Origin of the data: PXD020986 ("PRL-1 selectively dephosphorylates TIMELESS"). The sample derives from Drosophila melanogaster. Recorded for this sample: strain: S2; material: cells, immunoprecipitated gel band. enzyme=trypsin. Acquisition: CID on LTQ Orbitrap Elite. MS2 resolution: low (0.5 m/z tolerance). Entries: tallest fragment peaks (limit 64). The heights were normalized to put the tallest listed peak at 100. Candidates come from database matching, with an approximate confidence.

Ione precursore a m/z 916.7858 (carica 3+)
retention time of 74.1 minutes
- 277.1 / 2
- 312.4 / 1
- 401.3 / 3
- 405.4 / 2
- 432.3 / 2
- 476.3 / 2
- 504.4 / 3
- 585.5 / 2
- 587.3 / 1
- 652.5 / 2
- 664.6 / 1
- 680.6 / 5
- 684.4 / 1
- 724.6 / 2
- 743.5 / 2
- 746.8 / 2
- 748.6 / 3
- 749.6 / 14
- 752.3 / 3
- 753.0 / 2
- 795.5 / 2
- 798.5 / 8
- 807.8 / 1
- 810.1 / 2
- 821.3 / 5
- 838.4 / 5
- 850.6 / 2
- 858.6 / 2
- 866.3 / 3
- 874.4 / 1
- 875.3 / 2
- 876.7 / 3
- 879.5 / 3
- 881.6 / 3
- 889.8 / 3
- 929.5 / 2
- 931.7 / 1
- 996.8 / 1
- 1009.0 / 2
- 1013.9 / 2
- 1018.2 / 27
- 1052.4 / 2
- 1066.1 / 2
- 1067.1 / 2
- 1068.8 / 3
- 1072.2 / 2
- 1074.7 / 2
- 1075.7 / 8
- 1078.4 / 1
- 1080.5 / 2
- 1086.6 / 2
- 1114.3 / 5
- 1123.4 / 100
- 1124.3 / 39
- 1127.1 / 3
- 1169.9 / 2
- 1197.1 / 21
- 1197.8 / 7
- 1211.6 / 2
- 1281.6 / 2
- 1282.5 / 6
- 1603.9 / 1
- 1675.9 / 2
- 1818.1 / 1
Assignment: VSGLFPNPFDATGYLTC[Carbamidomethyl]IDGHTLPR
Match probability: 90%
Runners-up: none in contention
Modified residues: carbamidomethylation on C17 | Precursor mass error: -0.8 ppm | Explained intensity: 39% | Cleavages seen: 8 of 24 | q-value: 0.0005 | From protein: SD02860p (teq, Q960G6) | Position in protein: 946-970 | Observed mass: 2747.336 Da | Order not fixed by the main ion series: V1-L4, P6-D10, G13-L15, C17-D19, G20-R25
Annotated peaks: 504.4 is b5, 585.5 is y10²⁺, 680.6 is y6, 752.3 is y13²⁺, 798.5 is y21³⁺, 838.4 is y15²⁺, 1068.8 is y9, 1114.3 is y20-H2O²⁺, 1123.4 is y20²⁺, 1169.9 is y10, 1603.9 is y14